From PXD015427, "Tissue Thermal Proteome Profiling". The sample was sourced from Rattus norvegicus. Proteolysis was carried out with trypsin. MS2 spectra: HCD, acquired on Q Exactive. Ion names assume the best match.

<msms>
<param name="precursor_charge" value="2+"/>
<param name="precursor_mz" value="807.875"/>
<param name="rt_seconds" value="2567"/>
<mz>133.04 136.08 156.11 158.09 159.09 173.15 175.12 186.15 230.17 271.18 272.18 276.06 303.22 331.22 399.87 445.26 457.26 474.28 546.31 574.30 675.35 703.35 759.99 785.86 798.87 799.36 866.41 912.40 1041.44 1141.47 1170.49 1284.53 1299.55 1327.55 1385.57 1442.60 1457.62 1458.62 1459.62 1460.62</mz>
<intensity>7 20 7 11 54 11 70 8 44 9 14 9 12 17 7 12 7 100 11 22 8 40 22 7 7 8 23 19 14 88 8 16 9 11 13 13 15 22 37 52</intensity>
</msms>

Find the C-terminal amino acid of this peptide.
Residue: arginine (R).

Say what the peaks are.
175.12 -> y1+ | 474.28 -> y3+ | 912.40 -> y6+ | 1041.44 -> y7+ | 1170.49 -> y8+ | 1284.53 -> y9+ | 331.22 -> b1+ | 445.26 -> b2+ | 574.30 -> b3+ | 703.35 -> b4+ | 866.41 -> b5+ | 1141.47 -> b7+ | 1327.55 -> b8+ | 158.09 -> y1-NH3+ | 271.18 -> y2-NH3+ | 457.26 -> y3-NH3+ | 303.22 -> a1+ | 546.31 -> a3+ | 675.35 -> a4+ | 1299.55 -> a8+ | 798.87 -> precursor-H2O++ | 799.36 -> precursor-NH3++ | 276.06 -> internal C(cam)D | 133.04 -> Imm-C(cam) | 136.08 -> Imm-Y | 159.09 -> Imm-W | 230.17 -> tag ion

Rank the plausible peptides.
(tmt)-TNEEYC(cam)DWIR
Confidence: secure

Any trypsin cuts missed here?
The peptide contains none.

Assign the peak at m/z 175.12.
m/z 175.12 = y1+; the last residue (R), charge 1+.

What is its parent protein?
Ubiquitin thioesterase OTU1 (Yod1, Q32Q05), residues 200 to 209; the same sequence is also encoded elsewhere (other genes: 1).

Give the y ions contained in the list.
y1, y3, y6, y7, y8 and y9.